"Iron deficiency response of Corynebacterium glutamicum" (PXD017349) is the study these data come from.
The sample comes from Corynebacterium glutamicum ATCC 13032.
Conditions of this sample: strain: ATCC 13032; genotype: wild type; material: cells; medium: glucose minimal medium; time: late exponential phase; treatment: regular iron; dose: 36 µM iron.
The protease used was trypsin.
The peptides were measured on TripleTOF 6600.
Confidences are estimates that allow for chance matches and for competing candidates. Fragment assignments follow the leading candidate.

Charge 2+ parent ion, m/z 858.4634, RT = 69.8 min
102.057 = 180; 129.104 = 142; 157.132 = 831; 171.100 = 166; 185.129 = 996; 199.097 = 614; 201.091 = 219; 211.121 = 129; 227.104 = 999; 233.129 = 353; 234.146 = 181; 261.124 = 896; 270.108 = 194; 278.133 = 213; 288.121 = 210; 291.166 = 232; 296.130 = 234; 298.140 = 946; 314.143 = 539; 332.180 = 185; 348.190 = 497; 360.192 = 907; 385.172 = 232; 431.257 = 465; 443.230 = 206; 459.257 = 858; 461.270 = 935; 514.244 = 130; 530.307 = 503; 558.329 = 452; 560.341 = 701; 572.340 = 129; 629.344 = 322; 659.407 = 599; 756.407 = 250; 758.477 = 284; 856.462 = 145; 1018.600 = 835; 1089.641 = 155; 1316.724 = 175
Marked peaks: 234.15 [y2 +SK]; 291.17 [y3 +G]; 348.19 [y4 +G]; 461.27 [y5 +L]; 560.34 [y6 +V]; 659.41 [y7 +V]; 758.48 [y8 +V]; 1018.60 [y10 +PY]; 1089.64 [y11 +A]; 185.13 [b2 +IA]; 157.13 [a2]; 270.11 [int. AES-H2O]; 288.12 [int. AES]; 298.14 [int. PEA]; 360.19 [int. PYV]; 385.17 [int. AESP]; 558.33 [int. PYVVV]; 102.06 [E immonium]
Best hit: IAESPEAPYVVVLGGSK - very high, 99%
Chemical formula: C78H126N18O25
Monoisotopic mass: 1714.9142 Da
Precursor mass error: -1.1 ppm
Backbone bonds with an ion: 10 of 16
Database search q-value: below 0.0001
Organism: Corynebacterium glutamicum
Stretches of unproven order: I1-A2, E3-E6, P8-Y9, S16-K17